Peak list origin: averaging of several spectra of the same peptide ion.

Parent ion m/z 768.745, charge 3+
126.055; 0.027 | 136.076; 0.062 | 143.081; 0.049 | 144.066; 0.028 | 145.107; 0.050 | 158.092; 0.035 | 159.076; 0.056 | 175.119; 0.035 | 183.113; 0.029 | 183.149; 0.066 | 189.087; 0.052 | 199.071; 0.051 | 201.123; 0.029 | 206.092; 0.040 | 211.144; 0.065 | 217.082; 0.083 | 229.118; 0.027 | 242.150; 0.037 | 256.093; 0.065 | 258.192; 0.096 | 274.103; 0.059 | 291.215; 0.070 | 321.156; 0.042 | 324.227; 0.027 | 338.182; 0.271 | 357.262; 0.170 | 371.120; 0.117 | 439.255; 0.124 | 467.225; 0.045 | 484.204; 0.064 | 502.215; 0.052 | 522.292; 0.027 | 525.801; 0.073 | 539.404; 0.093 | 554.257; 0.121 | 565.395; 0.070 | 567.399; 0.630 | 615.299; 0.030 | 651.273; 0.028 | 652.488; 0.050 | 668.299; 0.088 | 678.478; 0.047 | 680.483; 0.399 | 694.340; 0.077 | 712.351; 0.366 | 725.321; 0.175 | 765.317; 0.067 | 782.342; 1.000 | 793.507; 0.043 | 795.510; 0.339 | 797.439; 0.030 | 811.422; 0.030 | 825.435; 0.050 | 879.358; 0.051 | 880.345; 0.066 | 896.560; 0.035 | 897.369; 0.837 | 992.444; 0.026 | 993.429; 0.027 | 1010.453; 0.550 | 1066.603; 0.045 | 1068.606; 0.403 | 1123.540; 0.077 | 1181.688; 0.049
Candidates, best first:
- (itraq4)-LVPLLDTGDIIIDGGNSEYR, probability 0.99
PTMs: an iTRAQ 4-plex tag on the N-terminus; Formula: C99[13C]3H166N25[15N]O34; Intensity explained: 83%; Order not shown by the fragments: P3-L4, G8-D9
Peak identities: {"175.12": "y1 +R", "338.18": "y2 +Y", "467.23": "y3 +E", "554.26": "y4 +S", "668.30": "y5 +N", "725.32": "y6 +G", "782.34": "y7 +G", "897.37": "y8 +D", "1010.45": "y9 +I", "1123.54": "y10 +I", "258.19": "b1 +(itraq4)-L", "357.26": "b2 +V", "567.40": "b4 +PL", "680.48": "b5 +L", "795.51": "b6 +D", "896.56": "b7 +T", "1068.61": "b9 +GD", "1181.69": "b10 +I", "158.09": "y1-NH3", "321.16": "y2-NH3", "651.27": "y5-NH3", "765.32": "y7-NH3", "879.36": "y8-H2O", "880.35": "y8-NH3", "992.44": "y9-H2O", "993.43": "y9-NH3", "539.40": "a4", "652.49": "a5", "159.08": "int. TG", "183.15": "int. PL-CO", "189.09": "int. DT-CO", "199.07": "int. DT-H2O", "201.12": "int. LD-CO", "211.14": "int. PL", "217.08": "int. DT", "229.12": "int. LD", "256.09": "int. DTG-H2O", "274.10": "int. DTG", "324.23": "int. PLL", "439.26": "int. PLLD", "136.08": "immonium Y", "145.11": "whole tag"}

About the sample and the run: The sample was obtained from Plasmodium falciparum. Fragmentation was carried out by HCD.